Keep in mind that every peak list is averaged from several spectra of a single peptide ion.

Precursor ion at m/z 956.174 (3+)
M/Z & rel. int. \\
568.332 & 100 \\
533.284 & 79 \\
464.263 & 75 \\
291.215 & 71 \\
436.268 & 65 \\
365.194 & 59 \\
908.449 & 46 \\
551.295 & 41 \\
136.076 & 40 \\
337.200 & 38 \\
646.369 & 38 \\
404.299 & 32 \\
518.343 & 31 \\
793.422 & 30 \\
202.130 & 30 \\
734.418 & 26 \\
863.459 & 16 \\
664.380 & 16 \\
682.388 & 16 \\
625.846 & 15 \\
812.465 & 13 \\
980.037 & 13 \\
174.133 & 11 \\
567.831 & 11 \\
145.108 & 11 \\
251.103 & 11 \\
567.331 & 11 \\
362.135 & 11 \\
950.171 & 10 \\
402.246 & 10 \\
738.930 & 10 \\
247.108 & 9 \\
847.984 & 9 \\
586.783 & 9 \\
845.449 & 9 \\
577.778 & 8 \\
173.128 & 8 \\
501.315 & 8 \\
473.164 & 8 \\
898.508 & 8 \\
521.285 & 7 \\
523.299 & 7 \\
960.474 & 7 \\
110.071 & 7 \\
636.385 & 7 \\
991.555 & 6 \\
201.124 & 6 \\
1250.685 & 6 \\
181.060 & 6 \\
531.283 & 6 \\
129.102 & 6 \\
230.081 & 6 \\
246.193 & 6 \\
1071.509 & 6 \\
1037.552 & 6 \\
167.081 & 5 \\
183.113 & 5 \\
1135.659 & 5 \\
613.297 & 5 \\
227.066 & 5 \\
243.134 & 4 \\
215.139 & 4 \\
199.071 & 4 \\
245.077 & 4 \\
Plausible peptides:
- [iTRAQ4plex]-GYVSLEDYTAFLIDK[iTRAQ4plex]ESENIK[iTRAQ4plex] (prob. 0.99)
Monoisotopic mass: 2865.5013 Da; Intensity explained: 88%; Backbone bonds with an ion: 19 of 20; Order taken from the database: S17-E18
Annotation: y7^2 568.332, b4-18 533.284, b3 464.263, y1 291.215, a3 436.268, b2 365.194, b7 908.449, b4 551.295, Imm-Y 136.076, a2 337.200, b5-18 646.369, y2 404.299, y3 518.343, b6 793.422, b1 202.130, y5 734.418, y6 863.459, b5 664.380, y9^2 682.388, y8^2 625.846, y11^2 812.465, y14^2 980.037, a1 174.133, whole tag 145.108, precursor-18^3 950.171, int(K[iTRAQ4plex]E) 402.246, y10^2 738.930, y12^2 847.984, y6-18 845.449, int(SL-28) 173.128, y3-17 501.315, y13^2 898.508, a4 523.299, a5 636.385, int(SL) 201.124, y8 1250.685, b8 1071.509, y15^2 1037.552, int(SL-18) 183.113, y7 1135.659, int(ED-18) 227.066, int(LE) 243.134, int(LE-28) 215.139, int(ED) 245.077

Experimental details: Sample origin: Plasmodium falciparum. Fragmentation type: HCD.